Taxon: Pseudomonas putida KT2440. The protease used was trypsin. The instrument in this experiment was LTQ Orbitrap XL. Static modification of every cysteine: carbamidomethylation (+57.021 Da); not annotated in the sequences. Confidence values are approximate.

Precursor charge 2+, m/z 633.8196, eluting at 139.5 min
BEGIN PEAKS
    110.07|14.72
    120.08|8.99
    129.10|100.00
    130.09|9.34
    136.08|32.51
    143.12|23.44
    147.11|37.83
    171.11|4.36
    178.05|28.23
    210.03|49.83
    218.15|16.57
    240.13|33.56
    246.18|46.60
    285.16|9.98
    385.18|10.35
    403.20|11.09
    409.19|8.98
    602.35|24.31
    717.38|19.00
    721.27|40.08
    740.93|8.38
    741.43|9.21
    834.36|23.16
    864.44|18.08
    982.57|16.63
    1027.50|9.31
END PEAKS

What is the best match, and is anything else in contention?
[Gln->pyro-Glu]-QKYFDGALDVK (99%)

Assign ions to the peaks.
147.11,y1
246.18,y2
602.35,y6
717.38,y7
864.44,y8
1027.50,y9
240.13,b2
403.20,b3
129.10,y1-H2O
130.09,y1-NH3
385.18,b3-H2O
120.08,imm(F)
136.08,imm(Y)

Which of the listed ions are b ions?
b2 and b3.